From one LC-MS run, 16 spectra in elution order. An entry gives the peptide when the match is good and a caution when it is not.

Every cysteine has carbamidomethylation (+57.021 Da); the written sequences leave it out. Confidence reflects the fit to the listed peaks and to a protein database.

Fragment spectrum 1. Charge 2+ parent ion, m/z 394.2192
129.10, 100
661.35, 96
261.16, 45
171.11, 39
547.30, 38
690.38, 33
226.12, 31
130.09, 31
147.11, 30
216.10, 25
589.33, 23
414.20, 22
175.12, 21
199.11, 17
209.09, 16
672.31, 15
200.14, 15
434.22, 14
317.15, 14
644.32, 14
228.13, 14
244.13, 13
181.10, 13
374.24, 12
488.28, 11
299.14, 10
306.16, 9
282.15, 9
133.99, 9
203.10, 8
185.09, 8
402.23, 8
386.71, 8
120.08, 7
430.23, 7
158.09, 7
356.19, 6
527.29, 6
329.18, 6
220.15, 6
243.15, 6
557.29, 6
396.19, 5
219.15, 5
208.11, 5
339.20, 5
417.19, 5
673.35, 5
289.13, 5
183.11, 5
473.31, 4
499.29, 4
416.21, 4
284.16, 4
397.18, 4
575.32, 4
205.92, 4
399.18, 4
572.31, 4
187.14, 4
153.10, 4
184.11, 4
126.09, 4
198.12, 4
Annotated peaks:
147.11: y1 +K
261.16: y2 +N
374.24: y3 +L
488.28: y4 +N
171.11: b2 +GI
414.20: b4 +EN
527.29: b5 +L
129.10: y1-H2O
130.09: y1-NH3
243.15: y2-H2O
244.13: y2-NH3
153.10: b2-H2O
282.15: b3-H2O
396.19: b4-H2O
397.18: b4-NH3
499.29: a5
Best candidate: GIENLNK
Est. probability: 75%
Measured neutral mass: 786.424 Da

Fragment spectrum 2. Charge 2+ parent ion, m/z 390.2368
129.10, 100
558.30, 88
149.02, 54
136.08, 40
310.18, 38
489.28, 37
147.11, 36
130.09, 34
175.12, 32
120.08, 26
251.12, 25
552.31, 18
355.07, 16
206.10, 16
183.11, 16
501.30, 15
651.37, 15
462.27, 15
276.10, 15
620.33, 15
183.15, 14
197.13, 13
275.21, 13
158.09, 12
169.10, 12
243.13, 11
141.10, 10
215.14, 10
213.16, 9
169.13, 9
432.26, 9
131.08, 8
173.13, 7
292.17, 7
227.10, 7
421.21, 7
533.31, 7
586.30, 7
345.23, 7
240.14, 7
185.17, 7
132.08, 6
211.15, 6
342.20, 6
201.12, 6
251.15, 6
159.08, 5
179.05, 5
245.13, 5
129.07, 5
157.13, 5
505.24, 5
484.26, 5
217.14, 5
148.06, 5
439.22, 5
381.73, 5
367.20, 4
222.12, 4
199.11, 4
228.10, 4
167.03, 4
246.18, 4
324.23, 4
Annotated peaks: no ion series assigned
Best candidate: not identified
Measured neutral mass: 778.459 Da

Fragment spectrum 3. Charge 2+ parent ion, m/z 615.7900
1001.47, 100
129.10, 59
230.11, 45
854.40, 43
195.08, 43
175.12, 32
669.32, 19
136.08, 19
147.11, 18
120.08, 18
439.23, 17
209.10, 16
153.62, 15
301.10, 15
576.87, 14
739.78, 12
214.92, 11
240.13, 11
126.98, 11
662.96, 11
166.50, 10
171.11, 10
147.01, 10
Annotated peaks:
175.12: y1 +R
439.23: y3 +TY
669.32: y5 +TE
854.40: y7 +GQ
1001.47: y8 +F
230.11: b2 +TQ
120.08: F immonium
136.08: Y immonium
Best candidate: TQFGQTETYR
Est. probability: 90%
Mass error: -1.8 ppm; Backbone bonds with an ion: 5 of 9; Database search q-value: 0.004; Measured neutral mass: 1229.565 Da

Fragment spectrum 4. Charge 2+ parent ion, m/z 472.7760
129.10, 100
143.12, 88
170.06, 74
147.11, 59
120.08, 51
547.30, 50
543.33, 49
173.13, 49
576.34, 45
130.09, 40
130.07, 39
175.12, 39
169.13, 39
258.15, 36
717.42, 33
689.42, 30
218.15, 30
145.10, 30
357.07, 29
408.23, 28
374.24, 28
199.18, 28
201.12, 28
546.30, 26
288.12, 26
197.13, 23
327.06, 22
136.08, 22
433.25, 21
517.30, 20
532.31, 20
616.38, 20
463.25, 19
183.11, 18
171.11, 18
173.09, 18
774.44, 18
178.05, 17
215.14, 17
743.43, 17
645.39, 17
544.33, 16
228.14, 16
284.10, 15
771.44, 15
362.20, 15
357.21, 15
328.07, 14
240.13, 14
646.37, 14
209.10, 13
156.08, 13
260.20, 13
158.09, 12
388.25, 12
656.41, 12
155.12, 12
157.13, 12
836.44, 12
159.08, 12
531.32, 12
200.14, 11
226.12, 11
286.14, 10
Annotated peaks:
147.11: y1 +K
218.15: y2 +A
433.25: y4 +NT
532.31: y5 +V
645.39: y6 +L
774.44: y7 +E
171.11: b2 +GI
129.10: y1-H2O
130.09: y1-NH3
200.14: y2-H2O
201.12: y2-NH3
258.15: y5-NH3++
143.12: a2
Best candidate: GIELVNTAK
Est. probability: 90%
Mass error: +3.8 ppm; Backbone bonds with an ion: 6 of 8; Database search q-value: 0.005; Measured neutral mass: 943.537 Da

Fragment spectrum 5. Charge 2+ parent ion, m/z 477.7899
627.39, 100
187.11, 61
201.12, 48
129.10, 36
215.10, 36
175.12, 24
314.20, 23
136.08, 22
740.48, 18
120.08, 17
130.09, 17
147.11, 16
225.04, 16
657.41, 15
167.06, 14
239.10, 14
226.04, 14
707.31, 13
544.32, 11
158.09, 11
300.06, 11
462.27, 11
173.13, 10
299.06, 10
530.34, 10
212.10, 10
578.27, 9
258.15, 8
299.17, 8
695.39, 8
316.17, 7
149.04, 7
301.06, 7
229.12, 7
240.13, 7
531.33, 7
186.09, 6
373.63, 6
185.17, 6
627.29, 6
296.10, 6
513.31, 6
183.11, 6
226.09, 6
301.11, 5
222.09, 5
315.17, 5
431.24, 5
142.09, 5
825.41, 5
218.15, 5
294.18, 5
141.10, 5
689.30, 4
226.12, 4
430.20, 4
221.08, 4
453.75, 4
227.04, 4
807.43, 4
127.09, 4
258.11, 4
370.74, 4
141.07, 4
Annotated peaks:
175.12: y1 +R
530.34: y4 +NLK
627.39: y5 +P
314.20: y5++
740.48: y6 +L
370.74: y6++
215.10: b2 +DV
158.09: y1-NH3
513.31: y4-NH3
187.11: a2
Best candidate: DVLPNLKR
Est. probability: 50%
Measured neutral mass: 953.565 Da

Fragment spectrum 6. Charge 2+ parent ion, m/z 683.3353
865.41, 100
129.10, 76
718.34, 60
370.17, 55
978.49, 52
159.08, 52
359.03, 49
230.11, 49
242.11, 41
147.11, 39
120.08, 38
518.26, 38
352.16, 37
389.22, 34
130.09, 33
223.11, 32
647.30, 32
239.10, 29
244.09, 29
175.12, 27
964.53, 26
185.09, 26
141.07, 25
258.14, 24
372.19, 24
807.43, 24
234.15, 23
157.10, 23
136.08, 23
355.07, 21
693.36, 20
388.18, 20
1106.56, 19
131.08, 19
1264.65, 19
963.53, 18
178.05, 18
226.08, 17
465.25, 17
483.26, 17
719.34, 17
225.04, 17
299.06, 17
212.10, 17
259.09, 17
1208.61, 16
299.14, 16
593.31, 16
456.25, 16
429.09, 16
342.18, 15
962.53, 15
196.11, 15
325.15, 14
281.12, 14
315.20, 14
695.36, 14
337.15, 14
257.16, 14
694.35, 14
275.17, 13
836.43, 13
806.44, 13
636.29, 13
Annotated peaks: no ion series assigned
Best candidate: no confident match
Measured neutral mass: 1364.656 Da

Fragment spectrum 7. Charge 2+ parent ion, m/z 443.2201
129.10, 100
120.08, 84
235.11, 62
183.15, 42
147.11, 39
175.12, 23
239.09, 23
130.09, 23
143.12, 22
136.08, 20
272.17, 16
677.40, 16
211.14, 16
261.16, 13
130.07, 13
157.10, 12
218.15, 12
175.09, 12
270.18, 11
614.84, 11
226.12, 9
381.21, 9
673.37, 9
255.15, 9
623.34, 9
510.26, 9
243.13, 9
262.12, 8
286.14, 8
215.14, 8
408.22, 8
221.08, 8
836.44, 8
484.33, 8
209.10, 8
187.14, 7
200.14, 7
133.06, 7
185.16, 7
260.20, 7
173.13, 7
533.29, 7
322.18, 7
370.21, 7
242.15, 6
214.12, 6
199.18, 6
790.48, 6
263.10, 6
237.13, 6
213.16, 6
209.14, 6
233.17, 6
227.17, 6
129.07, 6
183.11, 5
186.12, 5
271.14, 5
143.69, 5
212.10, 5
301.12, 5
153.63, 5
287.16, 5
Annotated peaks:
147.11: y1 +K
218.15: y2 +A
381.21: y3 +Y
510.26: y4 +E
623.34: y5 +L
263.10: b2 +DF
129.10: y1-H2O
130.09: y1-NH3
200.14: y2-H2O
235.11: a2
120.08: F immonium
136.08: Y immonium
Best candidate: DFLEYAK
Est. probability: 85%
Mass error: -2.6 ppm; Backbone bonds with an ion: 5 of 6; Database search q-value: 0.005; Measured neutral mass: 884.426 Da

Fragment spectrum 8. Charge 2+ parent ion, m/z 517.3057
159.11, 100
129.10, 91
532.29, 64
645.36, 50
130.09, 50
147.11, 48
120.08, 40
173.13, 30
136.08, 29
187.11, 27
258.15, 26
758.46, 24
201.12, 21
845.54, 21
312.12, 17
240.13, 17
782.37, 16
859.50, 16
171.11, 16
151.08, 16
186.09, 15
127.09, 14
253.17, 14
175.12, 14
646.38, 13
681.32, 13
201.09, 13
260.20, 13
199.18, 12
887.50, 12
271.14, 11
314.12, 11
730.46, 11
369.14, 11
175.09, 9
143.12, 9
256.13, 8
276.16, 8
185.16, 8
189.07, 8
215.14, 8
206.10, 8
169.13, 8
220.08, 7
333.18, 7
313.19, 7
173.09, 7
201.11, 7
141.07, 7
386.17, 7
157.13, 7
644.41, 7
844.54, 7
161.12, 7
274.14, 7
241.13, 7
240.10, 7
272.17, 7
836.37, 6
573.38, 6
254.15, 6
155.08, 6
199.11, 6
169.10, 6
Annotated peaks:
147.11: y1 +K
276.16: y2 +E
532.29: b4
758.46: b6 +IL
887.50: b7 +E
129.10: y1-H2O
130.09: y1-NH3
258.15: y2-H2O
253.17: b2-NH3
730.46: a6
859.50: a7
120.08: F immonium
Best candidate: LRFDILEK
Est. probability: 70%
Measured neutral mass: 1032.597 Da

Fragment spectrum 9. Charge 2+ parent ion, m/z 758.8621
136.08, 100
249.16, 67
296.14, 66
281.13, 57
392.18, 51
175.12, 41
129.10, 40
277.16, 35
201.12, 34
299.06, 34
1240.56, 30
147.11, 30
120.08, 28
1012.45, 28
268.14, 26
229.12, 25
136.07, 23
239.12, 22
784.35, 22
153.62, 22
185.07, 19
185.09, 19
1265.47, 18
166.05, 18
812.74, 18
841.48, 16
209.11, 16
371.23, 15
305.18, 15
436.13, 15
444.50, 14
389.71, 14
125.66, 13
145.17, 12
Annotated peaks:
147.11: y1 +K
305.18: y3 +GT
784.35: y7
1012.45: y9 +EV
1240.56: y11 +DI
277.16: b2 +YI
392.18: b3 +D
129.10: y1-H2O
249.16: a2
136.08: Y immonium
Best candidate: YIDIEVYNSDGTK
Est. probability: 90%
Mass error: +0.2 ppm; Backbone bonds with an ion: 6 of 12; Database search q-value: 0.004; Measured neutral mass: 1515.710 Da

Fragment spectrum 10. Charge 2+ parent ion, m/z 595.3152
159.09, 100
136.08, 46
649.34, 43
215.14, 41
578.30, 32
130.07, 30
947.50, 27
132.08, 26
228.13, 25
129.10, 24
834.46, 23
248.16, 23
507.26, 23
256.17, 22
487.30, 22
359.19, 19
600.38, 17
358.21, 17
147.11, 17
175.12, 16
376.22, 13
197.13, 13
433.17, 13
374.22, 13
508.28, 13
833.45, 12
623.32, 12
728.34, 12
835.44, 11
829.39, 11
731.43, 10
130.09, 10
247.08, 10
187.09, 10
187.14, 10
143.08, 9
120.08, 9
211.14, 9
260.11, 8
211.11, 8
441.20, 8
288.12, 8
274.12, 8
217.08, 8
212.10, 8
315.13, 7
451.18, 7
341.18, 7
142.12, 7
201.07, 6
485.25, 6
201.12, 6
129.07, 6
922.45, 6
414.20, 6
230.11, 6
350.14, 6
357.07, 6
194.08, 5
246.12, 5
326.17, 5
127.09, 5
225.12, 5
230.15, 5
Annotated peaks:
175.12: y1 +R
374.22: y3 +AQ
487.30: y4 +L
600.38: y5 +I
731.43: y6 +M
947.50: y8 +TD
225.12: b2-H2O
326.17: b3-H2O
441.20: b4-H2O
215.14: a2
Best candidate: EITDMILAQR
Est. probability: 98%
Mass error: -1.2 ppm; Backbone bonds with an ion: 6 of 9; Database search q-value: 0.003; Measured neutral mass: 1188.616 Da

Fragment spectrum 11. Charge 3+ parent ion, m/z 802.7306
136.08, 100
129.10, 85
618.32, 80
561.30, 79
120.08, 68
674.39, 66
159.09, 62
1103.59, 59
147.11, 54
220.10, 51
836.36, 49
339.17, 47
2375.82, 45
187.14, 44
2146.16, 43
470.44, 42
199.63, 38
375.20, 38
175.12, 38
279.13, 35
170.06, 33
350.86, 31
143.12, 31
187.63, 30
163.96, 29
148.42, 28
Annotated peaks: no ion series assigned
Best candidate: unidentified
Measured neutral mass: 2405.170 Da

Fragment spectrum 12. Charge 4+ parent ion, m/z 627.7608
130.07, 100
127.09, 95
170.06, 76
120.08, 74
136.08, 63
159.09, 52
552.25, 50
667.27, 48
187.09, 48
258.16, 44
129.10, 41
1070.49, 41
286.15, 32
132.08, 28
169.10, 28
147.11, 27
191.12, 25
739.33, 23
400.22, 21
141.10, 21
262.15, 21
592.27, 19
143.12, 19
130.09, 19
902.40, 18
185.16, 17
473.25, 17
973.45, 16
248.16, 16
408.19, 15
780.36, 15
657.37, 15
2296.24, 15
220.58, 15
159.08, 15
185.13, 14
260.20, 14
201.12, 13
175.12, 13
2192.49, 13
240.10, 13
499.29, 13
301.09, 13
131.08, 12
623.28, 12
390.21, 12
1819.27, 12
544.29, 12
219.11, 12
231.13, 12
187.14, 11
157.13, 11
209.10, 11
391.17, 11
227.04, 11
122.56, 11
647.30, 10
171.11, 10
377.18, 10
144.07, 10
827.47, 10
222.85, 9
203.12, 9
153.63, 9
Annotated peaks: no ion series assigned
Best candidate: no confident match
Measured neutral mass: 2507.014 Da

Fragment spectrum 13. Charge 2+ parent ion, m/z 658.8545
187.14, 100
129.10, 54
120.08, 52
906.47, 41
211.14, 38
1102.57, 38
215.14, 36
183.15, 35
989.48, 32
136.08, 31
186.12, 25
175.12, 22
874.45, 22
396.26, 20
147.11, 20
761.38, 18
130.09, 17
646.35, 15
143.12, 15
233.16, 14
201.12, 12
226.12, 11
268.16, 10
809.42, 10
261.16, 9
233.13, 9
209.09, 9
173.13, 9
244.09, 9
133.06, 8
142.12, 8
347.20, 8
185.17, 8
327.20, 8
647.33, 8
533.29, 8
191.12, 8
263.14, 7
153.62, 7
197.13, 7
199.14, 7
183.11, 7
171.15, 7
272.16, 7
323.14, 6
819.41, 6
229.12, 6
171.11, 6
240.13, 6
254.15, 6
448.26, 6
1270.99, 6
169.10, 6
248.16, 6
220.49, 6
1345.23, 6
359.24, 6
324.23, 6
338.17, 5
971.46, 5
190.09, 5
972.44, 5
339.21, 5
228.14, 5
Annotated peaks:
175.12: y1 +R
347.20: y3 +TA
533.29: y4 +W
647.33: y5 +N
761.38: y6 +N
874.45: y7 +L
989.48: y8 +D
1102.57: y9 +L
215.14: b2 +TL
971.46: y8-H2O
972.44: y8-NH3
197.13: b2-H2O
187.14: a2
Best candidate: TLLDLNNWTAR
Est. probability: 99%
Mass error: +4.6 ppm; Backbone bonds with an ion: 8 of 10; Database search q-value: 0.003; Measured neutral mass: 1315.694 Da

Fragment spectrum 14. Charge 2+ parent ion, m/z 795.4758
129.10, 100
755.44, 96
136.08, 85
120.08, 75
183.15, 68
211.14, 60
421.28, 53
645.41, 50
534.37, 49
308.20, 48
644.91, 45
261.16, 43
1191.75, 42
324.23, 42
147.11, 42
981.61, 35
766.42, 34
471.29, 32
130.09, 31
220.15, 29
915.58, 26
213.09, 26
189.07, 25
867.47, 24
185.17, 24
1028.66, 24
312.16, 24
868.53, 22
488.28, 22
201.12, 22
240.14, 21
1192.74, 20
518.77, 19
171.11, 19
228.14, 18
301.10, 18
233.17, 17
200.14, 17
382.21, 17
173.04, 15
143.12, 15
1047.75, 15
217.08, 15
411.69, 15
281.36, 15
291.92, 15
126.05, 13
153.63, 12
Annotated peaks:
147.11: y1 +K
261.16: y2 +N
488.28: y4 +NI
755.44: y7 +PAV
868.53: y8 +L
981.61: y9 +I
1191.75: y11 +PI
644.91: y12++ +P
189.07: b2 +MG
129.10: y1-H2O
130.09: y1-NH3
308.20: int. LPP
324.23: int. PII
382.21: int. PAVN
421.28: int. LPPI
534.37: int. PPIIL
645.41: y12++ M+1
Best candidate: MGLPPIILPAVNINK
Est. probability: 99%
Mass error: -0.3 ppm; Backbone bonds with an ion: 9 of 14; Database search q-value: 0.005; Measured neutral mass: 1588.937 Da

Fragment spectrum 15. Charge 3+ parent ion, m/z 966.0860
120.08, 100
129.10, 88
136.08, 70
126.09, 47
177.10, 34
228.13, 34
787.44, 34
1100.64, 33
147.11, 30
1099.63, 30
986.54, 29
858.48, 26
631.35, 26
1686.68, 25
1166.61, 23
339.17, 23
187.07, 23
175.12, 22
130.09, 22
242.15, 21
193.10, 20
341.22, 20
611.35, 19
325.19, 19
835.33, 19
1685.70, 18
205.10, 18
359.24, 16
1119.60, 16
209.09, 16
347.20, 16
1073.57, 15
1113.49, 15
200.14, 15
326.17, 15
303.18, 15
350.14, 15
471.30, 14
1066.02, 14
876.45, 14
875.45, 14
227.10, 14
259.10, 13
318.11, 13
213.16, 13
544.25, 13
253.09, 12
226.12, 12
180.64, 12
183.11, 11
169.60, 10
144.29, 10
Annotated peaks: no ion series assigned
Best candidate: unidentified
Measured neutral mass: 2895.236 Da

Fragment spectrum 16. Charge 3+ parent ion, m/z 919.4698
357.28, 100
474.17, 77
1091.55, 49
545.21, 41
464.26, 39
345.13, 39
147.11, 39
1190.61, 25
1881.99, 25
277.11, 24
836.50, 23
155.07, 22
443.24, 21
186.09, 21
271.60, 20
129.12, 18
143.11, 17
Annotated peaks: no ion series assigned
Best candidate: unidentified
Measured neutral mass: 2755.388 Da

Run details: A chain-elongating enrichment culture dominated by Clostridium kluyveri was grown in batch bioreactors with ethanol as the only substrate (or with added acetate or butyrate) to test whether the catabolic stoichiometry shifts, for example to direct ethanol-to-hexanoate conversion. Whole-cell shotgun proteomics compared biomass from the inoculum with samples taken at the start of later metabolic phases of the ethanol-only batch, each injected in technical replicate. The sample: organism: Clostridium kluyveri-dominated enrichment culture; material: cell pellet; medium: mineral medium. The digesting enzyme was trypsin. Instrument and fragmentation method: Q Exactive, HCD.